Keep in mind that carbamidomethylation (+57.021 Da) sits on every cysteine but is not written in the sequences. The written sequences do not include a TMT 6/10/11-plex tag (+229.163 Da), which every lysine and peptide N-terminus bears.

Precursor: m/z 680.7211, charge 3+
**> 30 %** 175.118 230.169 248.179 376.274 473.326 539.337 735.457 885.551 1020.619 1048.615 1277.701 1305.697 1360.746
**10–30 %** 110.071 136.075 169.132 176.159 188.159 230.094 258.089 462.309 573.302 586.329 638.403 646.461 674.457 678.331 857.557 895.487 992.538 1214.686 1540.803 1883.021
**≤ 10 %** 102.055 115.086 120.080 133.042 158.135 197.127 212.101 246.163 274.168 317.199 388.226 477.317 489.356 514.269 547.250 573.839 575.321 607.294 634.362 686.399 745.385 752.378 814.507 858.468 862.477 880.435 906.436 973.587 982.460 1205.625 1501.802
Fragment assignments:
376.274  y1 +K
539.337  y2 +Y
638.403  y3 +V
735.457  y4 +P
895.487  y5 +C
992.538  y6 +P
862.477  y10++
575.321  y10+++
317.199  b1 +S
674.457  b2 +K
885.551  b4 +PN
1048.615  b5 +Y
1305.697  b7 +PC
646.461  a2
857.557  a4
1020.619  a5
1277.701  a7
133.042  immonium C(cam)
136.075  immonium Y
230.169  intact tag
Best candidate: SKPNYPCPVYK (prob. 0.99)
PTMs: only the fixed ones | Calculated mass: 2039.1483 Da | Matched intensity: 53% | Bond coverage: 9 of 10 | Source protein: Dynein axonemal heavy chain 7 (NEMVEDRAFT_v1g246369, A7SNG1) | Organism: Nematostella vectensis

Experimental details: This sample is of Nematostella vectensis origin. Conditions of this sample: material: decellularized mesoglea (extracellular matrix). Proteolysis was carried out with trypsin. Acquisition instrument: Q Exactive.